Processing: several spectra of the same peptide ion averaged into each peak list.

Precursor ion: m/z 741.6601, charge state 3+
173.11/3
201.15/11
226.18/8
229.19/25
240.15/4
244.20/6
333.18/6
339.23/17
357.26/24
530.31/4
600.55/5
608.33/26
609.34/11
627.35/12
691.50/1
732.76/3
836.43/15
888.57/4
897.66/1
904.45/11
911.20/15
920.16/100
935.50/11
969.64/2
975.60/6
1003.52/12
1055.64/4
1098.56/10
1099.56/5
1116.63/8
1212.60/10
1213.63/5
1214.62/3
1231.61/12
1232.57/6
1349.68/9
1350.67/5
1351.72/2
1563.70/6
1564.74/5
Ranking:
1. IDGVPGGYDHNYVLDC(cam)GDEK (very strong)
Modified residues: carbamidomethylation on C16
Calculated monoisotopic mass: 2221.9586 Da
Intensity explained: 68%
Bonds covered: 11 of 19
Residues the ladder does not order: G3-V4, P5-Y8, L14-D15, G17-K20
Peak annotations:
| m/z | ion |
|---|---|
| 201.15 | a2 |
| 229.19 | b2 |
| 357.26 | a4 |
| 608.33 | y5 |
| 609.34 | y5 iso1 |
| 732.76 | y12^2 |
| 836.43 | y7 |
| 888.57 | b16^2 |
| 911.20 | y16-18^2 |
| 920.16 | y16^2 |
| 935.50 | y8 |
| 1055.64 | y19^2 |
| 1098.56 | y9 |
| 1099.56 | y9 iso1 |
| 1212.60 | y10 |
| 1213.63 | y10 iso1 |
| 1349.68 | y11 |
| 1350.67 | y11 iso1 |

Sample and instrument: Taxonomy: Zea mays. Ion dissociation was performed by HCD. The fragment scans are low resolution (about ±0.5 m/z).